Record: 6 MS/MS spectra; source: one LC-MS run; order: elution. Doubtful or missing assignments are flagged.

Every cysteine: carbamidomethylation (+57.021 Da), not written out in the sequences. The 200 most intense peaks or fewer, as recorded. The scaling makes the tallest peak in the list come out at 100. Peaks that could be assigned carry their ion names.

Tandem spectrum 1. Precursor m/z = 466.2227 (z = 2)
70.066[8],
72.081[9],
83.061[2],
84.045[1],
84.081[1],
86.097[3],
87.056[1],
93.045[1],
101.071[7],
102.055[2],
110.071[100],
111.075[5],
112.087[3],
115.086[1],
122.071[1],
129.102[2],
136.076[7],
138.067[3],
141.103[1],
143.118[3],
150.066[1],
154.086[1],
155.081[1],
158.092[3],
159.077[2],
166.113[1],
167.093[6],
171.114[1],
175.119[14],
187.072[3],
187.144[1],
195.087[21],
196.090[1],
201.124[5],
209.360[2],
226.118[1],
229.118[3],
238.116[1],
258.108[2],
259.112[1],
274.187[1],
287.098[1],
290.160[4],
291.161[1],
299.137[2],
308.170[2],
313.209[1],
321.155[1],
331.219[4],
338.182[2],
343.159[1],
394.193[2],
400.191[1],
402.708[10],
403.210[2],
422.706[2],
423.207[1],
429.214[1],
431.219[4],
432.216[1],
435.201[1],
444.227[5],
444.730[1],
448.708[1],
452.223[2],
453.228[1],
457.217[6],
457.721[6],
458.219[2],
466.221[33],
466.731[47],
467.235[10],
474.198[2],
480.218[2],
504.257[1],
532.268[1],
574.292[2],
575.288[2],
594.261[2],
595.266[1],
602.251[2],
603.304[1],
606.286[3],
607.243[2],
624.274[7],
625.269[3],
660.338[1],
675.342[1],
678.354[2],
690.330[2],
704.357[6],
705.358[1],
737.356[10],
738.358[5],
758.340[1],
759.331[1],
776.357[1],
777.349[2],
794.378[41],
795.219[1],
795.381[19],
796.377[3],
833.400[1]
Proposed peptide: no confident match

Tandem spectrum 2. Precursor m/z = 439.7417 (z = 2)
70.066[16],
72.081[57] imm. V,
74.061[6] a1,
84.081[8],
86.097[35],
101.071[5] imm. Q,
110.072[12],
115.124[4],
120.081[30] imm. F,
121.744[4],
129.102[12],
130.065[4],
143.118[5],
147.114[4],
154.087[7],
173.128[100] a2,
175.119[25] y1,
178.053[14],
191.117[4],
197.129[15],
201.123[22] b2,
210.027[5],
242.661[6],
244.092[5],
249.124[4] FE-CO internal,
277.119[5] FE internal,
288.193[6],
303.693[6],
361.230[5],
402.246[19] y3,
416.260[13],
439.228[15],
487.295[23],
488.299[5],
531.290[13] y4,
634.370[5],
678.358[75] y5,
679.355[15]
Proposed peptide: TVFEVQR (medium)

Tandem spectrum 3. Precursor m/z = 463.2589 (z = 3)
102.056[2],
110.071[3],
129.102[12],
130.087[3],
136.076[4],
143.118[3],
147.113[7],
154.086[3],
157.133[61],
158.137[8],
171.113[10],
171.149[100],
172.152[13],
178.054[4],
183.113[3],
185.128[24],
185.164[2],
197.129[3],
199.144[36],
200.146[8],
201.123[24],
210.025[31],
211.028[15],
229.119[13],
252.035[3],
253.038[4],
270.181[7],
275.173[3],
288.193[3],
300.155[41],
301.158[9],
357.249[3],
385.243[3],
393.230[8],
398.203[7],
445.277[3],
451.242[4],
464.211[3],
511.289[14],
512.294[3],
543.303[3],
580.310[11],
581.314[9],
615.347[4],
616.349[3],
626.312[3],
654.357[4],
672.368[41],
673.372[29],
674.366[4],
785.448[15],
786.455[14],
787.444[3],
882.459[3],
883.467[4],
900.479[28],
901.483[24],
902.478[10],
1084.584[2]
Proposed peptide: none found

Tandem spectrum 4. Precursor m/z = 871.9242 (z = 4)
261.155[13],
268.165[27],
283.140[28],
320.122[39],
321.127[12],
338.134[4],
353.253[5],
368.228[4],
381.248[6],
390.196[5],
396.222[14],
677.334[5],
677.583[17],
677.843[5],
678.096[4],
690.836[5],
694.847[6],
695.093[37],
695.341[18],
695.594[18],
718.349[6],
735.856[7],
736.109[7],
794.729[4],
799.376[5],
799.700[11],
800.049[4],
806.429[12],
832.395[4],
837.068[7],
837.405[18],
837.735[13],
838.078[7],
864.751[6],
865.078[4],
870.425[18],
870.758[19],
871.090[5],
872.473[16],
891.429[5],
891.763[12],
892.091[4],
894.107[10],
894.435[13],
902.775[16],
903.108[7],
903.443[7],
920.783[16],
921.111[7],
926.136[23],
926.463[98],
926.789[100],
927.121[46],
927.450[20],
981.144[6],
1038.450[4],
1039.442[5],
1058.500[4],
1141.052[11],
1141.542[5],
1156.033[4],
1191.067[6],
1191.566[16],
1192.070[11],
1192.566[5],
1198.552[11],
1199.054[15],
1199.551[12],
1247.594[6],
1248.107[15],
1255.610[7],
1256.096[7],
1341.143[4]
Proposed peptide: none found

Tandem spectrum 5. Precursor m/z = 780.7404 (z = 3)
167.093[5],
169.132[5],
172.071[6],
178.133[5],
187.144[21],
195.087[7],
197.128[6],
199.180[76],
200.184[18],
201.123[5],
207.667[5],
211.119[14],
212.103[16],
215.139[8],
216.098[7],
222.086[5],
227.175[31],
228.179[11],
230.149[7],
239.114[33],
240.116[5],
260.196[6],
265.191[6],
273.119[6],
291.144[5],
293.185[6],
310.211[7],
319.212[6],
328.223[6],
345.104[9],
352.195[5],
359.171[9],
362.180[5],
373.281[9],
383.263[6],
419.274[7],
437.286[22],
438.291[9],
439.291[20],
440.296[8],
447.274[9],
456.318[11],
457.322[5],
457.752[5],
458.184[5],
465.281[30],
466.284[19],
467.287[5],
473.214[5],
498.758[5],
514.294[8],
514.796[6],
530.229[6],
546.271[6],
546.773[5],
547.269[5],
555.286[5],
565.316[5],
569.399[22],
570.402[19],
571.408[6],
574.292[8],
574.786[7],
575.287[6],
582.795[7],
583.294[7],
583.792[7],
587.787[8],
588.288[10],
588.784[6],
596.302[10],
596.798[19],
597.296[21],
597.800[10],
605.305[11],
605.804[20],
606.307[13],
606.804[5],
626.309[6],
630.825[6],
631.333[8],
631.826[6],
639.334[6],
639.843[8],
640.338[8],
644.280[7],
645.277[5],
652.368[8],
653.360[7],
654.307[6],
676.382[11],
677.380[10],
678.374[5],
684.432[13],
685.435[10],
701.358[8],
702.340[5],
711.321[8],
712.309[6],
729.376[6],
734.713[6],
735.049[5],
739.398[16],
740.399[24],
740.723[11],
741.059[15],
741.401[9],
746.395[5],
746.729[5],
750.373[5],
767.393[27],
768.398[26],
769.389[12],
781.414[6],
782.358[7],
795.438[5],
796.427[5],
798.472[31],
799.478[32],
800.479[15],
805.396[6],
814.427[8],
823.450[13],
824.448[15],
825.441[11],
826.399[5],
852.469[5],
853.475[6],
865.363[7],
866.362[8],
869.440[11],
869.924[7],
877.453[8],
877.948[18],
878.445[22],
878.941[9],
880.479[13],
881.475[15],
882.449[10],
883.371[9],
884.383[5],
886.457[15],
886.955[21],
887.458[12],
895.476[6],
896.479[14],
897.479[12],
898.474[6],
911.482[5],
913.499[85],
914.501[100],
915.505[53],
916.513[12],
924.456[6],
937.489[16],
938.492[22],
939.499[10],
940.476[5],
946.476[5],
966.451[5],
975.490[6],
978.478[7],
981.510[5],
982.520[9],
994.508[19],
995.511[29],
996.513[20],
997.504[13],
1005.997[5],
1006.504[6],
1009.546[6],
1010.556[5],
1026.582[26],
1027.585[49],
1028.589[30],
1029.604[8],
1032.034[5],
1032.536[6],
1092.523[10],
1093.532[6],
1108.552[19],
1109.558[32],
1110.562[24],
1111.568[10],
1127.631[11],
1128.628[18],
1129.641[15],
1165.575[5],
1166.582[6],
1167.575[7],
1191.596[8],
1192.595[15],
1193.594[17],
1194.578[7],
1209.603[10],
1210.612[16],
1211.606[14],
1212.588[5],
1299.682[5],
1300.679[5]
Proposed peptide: no peptide assigned

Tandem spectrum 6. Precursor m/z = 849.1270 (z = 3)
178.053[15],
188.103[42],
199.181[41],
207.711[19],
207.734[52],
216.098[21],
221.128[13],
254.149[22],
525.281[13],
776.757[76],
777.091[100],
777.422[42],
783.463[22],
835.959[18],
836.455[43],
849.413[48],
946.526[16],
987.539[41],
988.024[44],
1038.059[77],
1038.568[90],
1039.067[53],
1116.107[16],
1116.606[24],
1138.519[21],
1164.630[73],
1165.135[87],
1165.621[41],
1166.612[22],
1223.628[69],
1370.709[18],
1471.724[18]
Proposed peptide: unidentified

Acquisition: Taxonomy: Amycolatopsis mediterranei S699. Cells lysed in SDS/DTT buffer with heat-freeze cycles and bead beating, acetone/TCA precipitation, trypsin digestion (in-solution or in-gel), nanoLC C18 reversed-phase with data-dependent MS/MS on an Orbitrap. Conditions of this sample: material: cells. The proteins had been digested by trypsin. Instrument for these spectra: Q Exactive.